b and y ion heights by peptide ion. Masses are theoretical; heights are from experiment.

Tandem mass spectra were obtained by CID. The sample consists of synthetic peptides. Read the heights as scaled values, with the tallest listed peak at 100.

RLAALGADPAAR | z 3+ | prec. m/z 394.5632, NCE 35
[175.119, 1] y1
[207.627, 40] y4²⁺
[246.156, 3] y2
[263.179, 6] b5²⁺
[265.140, 26] y5²⁺
[291.690, 11] b6²⁺
[300.659, 7] y6²⁺
[317.193, 8] y3
[327.208, 52] b7²⁺
[329.169, 18] y7²⁺
[341.230, 3] b3
[384.722, 89] b8²⁺
[385.711, 54] y8²⁺
[412.267, 18] b4
[414.246, 100] y4
[433.248, 3] b9²⁺
[468.767, 2] b10²⁺
[504.285, 1] b11²⁺
[525.351, 37] b5
[529.273, 42] y5
[582.372, 17] b6
[600.310, 5] y6
[653.409, 11] b7
[657.331, 9] y7
[768.436, 15] b8
[770.416, 2] y8

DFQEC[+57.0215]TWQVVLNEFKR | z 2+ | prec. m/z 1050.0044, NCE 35
[303.214, 2] y2
[391.161, 5] b3
[450.282, 13] y3
[502.798, 4] y8²⁺
[520.204, 12] b4
[566.827, 1] y9²⁺
[579.325, 14] y4
[659.867, 3] y10²⁺
[680.234, 5] b5
[693.368, 49] y5
[710.391, 3] y11²⁺
[781.282, 7] b6
[790.406, 79] y12²⁺
[806.452, 95] y6
[854.927, 35] y13²⁺
[905.520, 83] y7
[918.957, 12] y14²⁺
[962.949, 3] b15²⁺
[967.361, 14] b7
[992.491, 100] y15²⁺
[1004.589, 69] y8
[1095.420, 7] b8
[1132.647, 49] y9
[1194.488, 30] b9
[1293.557, 19] b10
[1318.727, 44] y10
[1406.641, 6] b11
[1419.774, 25] y11
[1520.684, 3] b12
[1579.805, 17] y12
[1649.726, 6] b13
[1708.848, 8] y13
[1796.795, 3] b14
[1924.890, 2] b15

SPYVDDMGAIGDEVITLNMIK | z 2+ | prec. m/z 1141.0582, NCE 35
[348.155, 2] b3
[391.237, 2] y3
[447.224, 2] b4
[505.280, 6] y4
[562.251, 6] b5
[618.364, 6] y5
[677.278, 4] b6
[719.412, 21] y6
[737.403, 2] y14²⁺
[808.318, 7] b7
[832.496, 17] y7
[860.436, 3] y16²⁺
[865.340, 5] b8
[931.565, 14] y8
[936.377, 12] b9
[967.484, 3] y18²⁺
[1049.016, 10] y19²⁺
[1049.461, 32] b10
[1060.607, 13] y9
[1097.542, 13] y20²⁺
[1106.482, 3] b11
[1175.634, 12] y10
[1221.509, 8] b12
[1232.656, 100] y11
[1345.740, 43] y12
[1350.552, 7] b13
[1416.777, 12] y13
[1449.620, 10] b14
[1473.798, 31] y14
[1562.704, 12] b15
[1604.839, 16] y15
[1663.752, 2] b16
[1719.866, 6] y16
[1776.836, 5] b17
[1834.892, 11] y17
[1890.879, 2] b18
[1933.961, 2] y18

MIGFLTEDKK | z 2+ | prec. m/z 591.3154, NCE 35
[245.132, 14] b2
[275.208, 22] y2
[302.153, 9] b3
[367.208, 2] y6²⁺
[390.235, 7] y3
[440.742, 3] y7²⁺
[449.222, 9] b4
[469.253, 55] y8²⁺
[518.263, 4] b9²⁺
[519.277, 10] y4
[525.795, 21] y9²⁺
[562.306, 16] b5
[620.325, 26] y5
[663.353, 9] b6
[733.409, 33] y6
[792.396, 5] b7
[880.477, 13] y7
[907.423, 27] b8
[937.499, 100] y8
[1035.518, 7] b9
[1050.583, 6] y9

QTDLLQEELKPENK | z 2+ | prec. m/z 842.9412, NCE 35
[261.156, 12] y2
[345.140, 3] b3
[390.198, 3] y3
[458.225, 4] b4
[487.251, 100] y4
[557.791, 3] y9²⁺
[571.309, 5] b5
[599.819, 6] b10²⁺
[614.333, 6] y10²⁺
[615.346, 33] y5
[670.875, 26] y11²⁺
[699.367, 5] b6
[712.867, 6] b12²⁺
[728.430, 40] y6
[769.888, 9] b13²⁺
[778.912, 6] y13²⁺
[828.410, 4] b7
[857.473, 14] y7
[957.452, 9] b8
[986.515, 28] y8
[1070.536, 25] b9
[1114.574, 26] y9
[1198.631, 20] b10
[1227.658, 16] y10
[1340.742, 8] y11
[1424.727, 8] b12
[1455.769, 4] y12
[1538.770, 2] b13
[1556.817, 2] y13

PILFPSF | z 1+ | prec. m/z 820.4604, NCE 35
[253.118, 2] y2
[324.228, 43] b3
[350.171, 48] y3
[471.297, 100] b4
[497.239, 41] y4
[568.349, 9] b5
[610.324, 7] y5
[655.381, 18] b6
[723.408, 1] y6

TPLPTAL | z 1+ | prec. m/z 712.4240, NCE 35
[304.187, 2] y3
[312.192, 7] b3
[401.239, 100] y4
[409.245, 3] b4
[510.292, 9] b5
[514.324, 34] y5
[581.329, 38] b6
[611.376, 4] y6

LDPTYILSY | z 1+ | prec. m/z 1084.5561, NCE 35
[495.281, 2] y4
[590.282, 18] b5
[658.345, 6] y5
[703.366, 78] b6
[816.450, 100] b7
[856.445, 38] y7
[903.482, 86] b8

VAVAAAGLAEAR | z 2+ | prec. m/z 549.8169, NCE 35
[171.113, 6] b2
[175.119, 2] y1
[246.156, 15] y2
[270.181, 14] b3
[341.218, 13] b4
[375.199, 48] y3
[379.711, 1] y8²⁺
[412.255, 29] b5
[415.230, 3] y9²⁺
[446.236, 52] y4
[464.764, 40] y10²⁺
[483.293, 69] b6
[500.283, 7] y11²⁺
[540.314, 50] b7
[559.320, 21] y5
[616.341, 100] y6
[653.398, 39] b8
[687.378, 65] y7
[724.435, 38] b9
[758.416, 47] y8
[829.453, 33] y9
[853.478, 16] b10
[924.515, 6] b11
[928.521, 13] y10

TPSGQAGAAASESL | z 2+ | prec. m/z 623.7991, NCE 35
[199.108, 4] b2
[219.134, 41] y2
[286.140, 4] b3
[348.177, 13] y3
[435.209, 54] y4
[471.220, 24] b5
[506.246, 83] y5
[542.257, 22] b6
[577.283, 54] y6
[599.278, 4] b7
[648.320, 6] y7
[670.315, 54] b8
[705.341, 24] y8
[741.353, 50] b9
[776.378, 24] y9
[812.390, 100] b10
[899.422, 24] b11
[961.458, 6] y11
[1028.464, 89] b12
[1115.496, 11] b13

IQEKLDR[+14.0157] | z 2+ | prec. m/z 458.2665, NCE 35
[189.135, 17] y1
[242.150, 25] b2
[304.162, 7] y2
[337.695, 2] y5²⁺
[371.193, 11] b3
[401.725, 23] y6²⁺
[417.246, 20] y3
[499.287, 2] b4
[545.341, 28] y4
[612.372, 3] b5
[674.383, 100] y5
[727.398, 17] b6
[802.442, 4] y6

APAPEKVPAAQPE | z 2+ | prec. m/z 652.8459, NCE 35
[240.134, 2] b3
[245.113, 43] y2
[373.172, 2] y3
[466.230, 1] b5
[530.793, 13] b11²⁺
[533.282, 12] y10²⁺
[568.801, 7] y11²⁺
[579.319, 5] b12²⁺
[594.325, 2] b6
[612.299, 15] y6
[617.327, 3] y12²⁺
[693.393, 12] b7
[711.367, 2] y7
[839.462, 1] y8
[861.483, 3] b9
[932.520, 11] b10
[1060.579, 100] b11
[1065.557, 13] y10
[1136.595, 3] y11